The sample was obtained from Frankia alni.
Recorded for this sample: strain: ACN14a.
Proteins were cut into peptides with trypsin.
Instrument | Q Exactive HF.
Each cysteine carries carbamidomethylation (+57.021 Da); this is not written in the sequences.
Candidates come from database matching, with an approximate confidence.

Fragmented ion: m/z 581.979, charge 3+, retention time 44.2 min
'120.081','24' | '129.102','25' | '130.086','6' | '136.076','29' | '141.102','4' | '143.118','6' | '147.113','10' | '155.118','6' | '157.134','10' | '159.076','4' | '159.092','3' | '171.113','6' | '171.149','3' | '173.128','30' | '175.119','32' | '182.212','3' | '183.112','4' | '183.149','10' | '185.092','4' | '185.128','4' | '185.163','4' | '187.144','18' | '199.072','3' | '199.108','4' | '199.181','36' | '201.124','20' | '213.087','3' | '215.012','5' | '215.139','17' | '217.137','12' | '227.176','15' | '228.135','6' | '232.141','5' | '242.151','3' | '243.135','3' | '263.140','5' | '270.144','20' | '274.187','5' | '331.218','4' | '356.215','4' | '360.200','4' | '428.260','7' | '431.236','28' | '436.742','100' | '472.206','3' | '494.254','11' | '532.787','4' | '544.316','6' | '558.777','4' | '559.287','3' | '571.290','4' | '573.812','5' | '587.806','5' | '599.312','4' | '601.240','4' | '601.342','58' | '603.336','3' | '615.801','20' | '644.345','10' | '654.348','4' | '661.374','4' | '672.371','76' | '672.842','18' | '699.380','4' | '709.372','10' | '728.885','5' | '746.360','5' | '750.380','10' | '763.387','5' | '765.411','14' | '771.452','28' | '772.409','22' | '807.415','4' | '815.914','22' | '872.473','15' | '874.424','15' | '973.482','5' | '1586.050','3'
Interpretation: IIESSSEQVVAGIAQGR (confident, 99%)
Mods: none
Chemical formula: C73H126N22O27
Backbone bonds with an ion: 13 of 16
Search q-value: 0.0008
Taxon: Frankia alni
Precursor neutral mass: 1742.915 Da
Residues the ladder does not order: S4-E7
Fragment assignments:
| m/z | ion |
|---|---|
| 175.119 | y_1 |
| 199.181 | a_2 |
| 227.176 | b_2 |
| 228.135 | internal-VAG |
| 232.141 | y_2 |
| 242.151 | internal-AGI |
| 356.215 | b_3 |
| 360.200 | y_3 |
| 431.236 | y_4 |
| 544.316 | y_5 |
| 599.312 | b_6-H2O |
| 601.342 | y_6 |
| 672.371 | y_7 |
| 746.360 | b_7 |
| 750.380 | y_15-H2O²⁺ |
| 771.452 | y_8 |
| 807.415 | y_16-NH3²⁺ |
| 815.914 | y_16²⁺ |
| 874.424 | b_8 |
| 973.482 | b_9 |